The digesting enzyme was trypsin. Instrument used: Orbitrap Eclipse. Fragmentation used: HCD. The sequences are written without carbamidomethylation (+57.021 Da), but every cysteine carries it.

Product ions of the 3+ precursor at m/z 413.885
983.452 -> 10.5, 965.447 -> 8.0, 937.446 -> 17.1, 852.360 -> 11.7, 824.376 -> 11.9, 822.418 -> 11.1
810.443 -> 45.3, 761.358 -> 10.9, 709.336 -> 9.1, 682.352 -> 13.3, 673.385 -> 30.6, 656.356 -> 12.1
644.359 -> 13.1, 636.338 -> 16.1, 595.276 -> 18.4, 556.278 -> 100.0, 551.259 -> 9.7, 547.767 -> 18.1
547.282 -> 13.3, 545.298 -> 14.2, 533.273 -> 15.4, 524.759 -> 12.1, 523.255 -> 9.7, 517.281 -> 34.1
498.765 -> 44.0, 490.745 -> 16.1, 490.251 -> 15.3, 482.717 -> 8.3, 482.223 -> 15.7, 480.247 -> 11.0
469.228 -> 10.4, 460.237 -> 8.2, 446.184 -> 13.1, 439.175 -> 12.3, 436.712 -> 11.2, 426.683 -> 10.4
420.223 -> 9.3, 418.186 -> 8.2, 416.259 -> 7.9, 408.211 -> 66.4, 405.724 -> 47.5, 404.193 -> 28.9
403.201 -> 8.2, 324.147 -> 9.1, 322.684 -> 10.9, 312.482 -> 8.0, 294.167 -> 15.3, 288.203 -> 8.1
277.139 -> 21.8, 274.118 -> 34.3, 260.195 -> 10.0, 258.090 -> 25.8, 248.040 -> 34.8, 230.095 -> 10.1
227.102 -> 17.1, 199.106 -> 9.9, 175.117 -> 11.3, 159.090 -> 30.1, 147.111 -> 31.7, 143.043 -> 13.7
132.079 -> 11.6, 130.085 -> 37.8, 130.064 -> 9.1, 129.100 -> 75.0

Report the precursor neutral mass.
First m/z − 1.00728, then × 3: 1238.633 Da.

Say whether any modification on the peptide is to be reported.
No, nothing to report.

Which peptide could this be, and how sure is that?
KDWHRPCLK
Probability correct: 99%

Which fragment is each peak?
| m/z | ion |
|---|---|
| 147.111 | y1 |
| 260.195 | y2 |
| 420.223 | y3 |
| 517.281 | y4 |
| 673.385 | y5 |
| 810.443 | y6 |
| 405.724 | y6(2+) |
| 498.765 | y7(2+) |
| 556.278 | y8(2+) |
| 130.085 | y1-17 |
| 403.201 | y3-17 |
| 656.356 | y5-17 |
| 490.251 | y7-17(2+) |
| 547.767 | y8-17(2+) |
| 227.102 | b2-17 |
| 482.223 | b7-17(2+) |
| 408.211 | prec-17(3+) |
| 230.095 | internal PC-28 |
| 258.090 | internal PC |
| 294.167 | internal HR |
| 324.147 | internal WH |
| 439.175 | internal DWH |
| 480.247 | internal WHR |
| 595.276 | internal DWHR |
| 159.090 | immonium W |

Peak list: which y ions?
y1, y2, y3, y4, y5, y6, y7 and y8.

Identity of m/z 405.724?
m/z 405.724 represents y6(2+), namely the last 6 residues (HRPCLK), charge 2+.